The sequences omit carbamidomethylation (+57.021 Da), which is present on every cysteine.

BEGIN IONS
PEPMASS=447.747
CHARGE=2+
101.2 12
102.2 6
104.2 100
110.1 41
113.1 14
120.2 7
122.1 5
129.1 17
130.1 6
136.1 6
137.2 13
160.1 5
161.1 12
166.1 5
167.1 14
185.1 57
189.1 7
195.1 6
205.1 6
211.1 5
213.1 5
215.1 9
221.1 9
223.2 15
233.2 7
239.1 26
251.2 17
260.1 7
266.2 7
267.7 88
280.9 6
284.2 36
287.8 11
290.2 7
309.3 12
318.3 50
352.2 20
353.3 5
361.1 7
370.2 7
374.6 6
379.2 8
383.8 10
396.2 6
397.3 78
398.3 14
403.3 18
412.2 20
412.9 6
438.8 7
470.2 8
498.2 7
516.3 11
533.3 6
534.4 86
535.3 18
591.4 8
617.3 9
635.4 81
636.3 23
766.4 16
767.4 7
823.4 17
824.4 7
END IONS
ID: AGMTHIVR[Label:13C(6)15N(4)], almost certain, 99%
Modifications: a heavy SILAC label on R8 | Theoretical neutral mass: 893.4781 Da | Matched intensity: 76% | Bonds covered: 7 of 7 | Protein match: Large ribosomal subunit protein uL3 (RPL3, P39023) | Protein positions: 51-58 | Species: Homo sapiens | Stretches of unproven order: none
Annotated peaks: 185.1 y1, 284.2 y2, 397.3 y3, 534.4 y4, 267.7 y4^2, 635.4 y5, 318.3 y5^2, 766.4 y6, 383.8 y6^2, 823.4 y7, 412.2 y7^2, 129.1 b2, 260.1 b3, 361.1 b4, 498.2 b5, 167.1 y1-H2O, 266.2 y2-H2O, 379.2 y3-H2O, 516.3 y4-H2O, 617.3 y5-H2O, 309.3 y5-H2O^2, 403.3 y7-H2O^2, 101.2 a2, 470.2 a5, 438.8 parent-H2O^2, 104.2 immonium M, 110.1 immonium H, 398.3 y3 isotope, 535.3 y4 isotope, 636.3 y5 isotope, 767.4 y6 isotope, 824.4 y7 isotope

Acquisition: Taxonomy: Homo sapiens. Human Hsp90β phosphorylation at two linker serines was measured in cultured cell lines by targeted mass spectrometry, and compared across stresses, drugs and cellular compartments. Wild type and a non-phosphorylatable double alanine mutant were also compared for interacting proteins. Source instrument: Orbitrap Fusion. Fragment tolerance: 0.5 m/z.